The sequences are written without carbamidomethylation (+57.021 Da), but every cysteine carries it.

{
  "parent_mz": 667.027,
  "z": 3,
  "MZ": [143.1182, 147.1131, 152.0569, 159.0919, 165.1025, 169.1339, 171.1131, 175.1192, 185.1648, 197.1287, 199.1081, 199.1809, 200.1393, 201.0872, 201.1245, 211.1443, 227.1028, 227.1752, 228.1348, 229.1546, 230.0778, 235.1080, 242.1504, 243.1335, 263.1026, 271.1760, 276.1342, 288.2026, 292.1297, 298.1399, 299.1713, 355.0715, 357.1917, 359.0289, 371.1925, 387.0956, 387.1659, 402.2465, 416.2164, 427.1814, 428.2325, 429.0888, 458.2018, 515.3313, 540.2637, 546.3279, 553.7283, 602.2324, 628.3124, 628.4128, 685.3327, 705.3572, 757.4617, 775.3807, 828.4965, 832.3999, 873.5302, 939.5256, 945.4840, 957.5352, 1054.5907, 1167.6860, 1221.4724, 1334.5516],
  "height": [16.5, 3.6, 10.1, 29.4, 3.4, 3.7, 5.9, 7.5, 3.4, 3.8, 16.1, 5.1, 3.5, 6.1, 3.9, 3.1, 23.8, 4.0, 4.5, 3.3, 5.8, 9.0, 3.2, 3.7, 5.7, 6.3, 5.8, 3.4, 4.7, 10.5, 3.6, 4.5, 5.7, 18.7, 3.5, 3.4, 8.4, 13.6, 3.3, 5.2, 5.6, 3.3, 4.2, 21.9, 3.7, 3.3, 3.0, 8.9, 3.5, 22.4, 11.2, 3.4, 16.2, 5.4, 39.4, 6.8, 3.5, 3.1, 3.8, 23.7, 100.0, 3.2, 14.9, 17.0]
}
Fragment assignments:
- a2, 143.12
- immonium W, 159.09
- b2, 171.11
- y1, 175.12
- internal PE-CO, 199.11
- internal LL-CO, 199.18
- internal LN-CO, 200.14
- internal AE, 201.09
- internal LP, 211.14
- internal PE, 227.10
- internal LL, 227.18
- internal LN, 228.13
- internal EL, 243.13
- y2-NH3, 271.18
- internal AGF, 276.13
- y2, 288.20
- internal PEA, 298.14
- b3, 357.19
- internal WAE, 387.17
- y3, 402.25
- internal PEAE, 427.18
- b4, 428.23
- internal WAEA, 458.20
- y4, 515.33
- internal PEAEL, 540.26
- b6, 628.31
- y5, 628.41
- b7, 685.33
- y6, 757.46
- y7, 828.50
- b8, 832.40
- y8-H2O, 939.53
- b9, 945.48
- y8, 957.54
- y9, 1054.59
- y10, 1167.69
Suggested sequence: AVWAEAGFLPEAELLNLR (almost certain)
Intensity explained: 74%
Backbone bonds with an ion: 15 of 17
Protein: Transketolase (Tkt, P40142)
Protein positions: 84-101
Termini: one end was not made by the enzyme
Order not shown by the fragments: A1-V2, E5-A6

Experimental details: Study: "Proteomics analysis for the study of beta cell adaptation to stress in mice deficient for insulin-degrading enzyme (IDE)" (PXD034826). Origin (species): Mus musculus. Conditions of this sample: strain: NOD; material: pancreatic islets. The protein sample was treated with trypsin for digestion. The experiment used timsTOF as its mass spectrometer. Processing: isotope clusters collapsed and converted to charge 1; other peaks left as measured.